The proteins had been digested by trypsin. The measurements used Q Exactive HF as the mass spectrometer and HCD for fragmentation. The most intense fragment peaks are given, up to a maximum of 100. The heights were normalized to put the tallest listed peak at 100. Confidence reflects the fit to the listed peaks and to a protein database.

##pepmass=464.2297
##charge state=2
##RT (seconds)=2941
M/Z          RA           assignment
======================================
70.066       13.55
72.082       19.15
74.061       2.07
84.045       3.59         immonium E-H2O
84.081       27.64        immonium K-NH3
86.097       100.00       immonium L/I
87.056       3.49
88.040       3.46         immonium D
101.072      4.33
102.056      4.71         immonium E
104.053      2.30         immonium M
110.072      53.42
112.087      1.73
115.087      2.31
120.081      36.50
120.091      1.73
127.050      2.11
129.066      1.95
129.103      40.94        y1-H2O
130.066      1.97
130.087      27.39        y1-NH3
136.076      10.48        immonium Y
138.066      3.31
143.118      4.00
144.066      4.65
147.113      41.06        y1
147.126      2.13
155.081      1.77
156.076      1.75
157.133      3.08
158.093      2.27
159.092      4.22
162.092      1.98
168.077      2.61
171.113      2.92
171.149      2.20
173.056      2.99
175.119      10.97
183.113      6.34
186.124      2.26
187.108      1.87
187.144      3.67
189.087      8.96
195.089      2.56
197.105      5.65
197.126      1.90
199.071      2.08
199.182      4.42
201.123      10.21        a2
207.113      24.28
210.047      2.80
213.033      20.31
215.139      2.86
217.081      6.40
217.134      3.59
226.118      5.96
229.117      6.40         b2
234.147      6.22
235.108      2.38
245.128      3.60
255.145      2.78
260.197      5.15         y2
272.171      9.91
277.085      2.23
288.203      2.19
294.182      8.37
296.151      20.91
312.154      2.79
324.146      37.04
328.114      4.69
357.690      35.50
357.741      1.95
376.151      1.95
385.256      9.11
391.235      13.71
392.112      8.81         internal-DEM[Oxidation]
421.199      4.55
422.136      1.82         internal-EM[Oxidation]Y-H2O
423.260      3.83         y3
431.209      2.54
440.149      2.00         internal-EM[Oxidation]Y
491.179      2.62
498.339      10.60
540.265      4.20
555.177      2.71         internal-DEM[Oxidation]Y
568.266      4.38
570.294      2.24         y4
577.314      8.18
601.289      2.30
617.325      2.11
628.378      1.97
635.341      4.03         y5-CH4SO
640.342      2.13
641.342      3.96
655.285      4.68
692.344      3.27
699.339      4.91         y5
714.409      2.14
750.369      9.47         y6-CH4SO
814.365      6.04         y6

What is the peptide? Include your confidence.
1) LDEM[Oxidation]YIK: 99%

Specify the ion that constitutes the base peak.
m/z 86.097 is labelled immonium L/I, which refers to the immonium ion of leucine or isoleucine.

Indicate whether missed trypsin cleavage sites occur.
Zero missed sites.

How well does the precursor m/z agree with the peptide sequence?
The computed m/z is 464.2282; the error is therefore +3.2 ppm.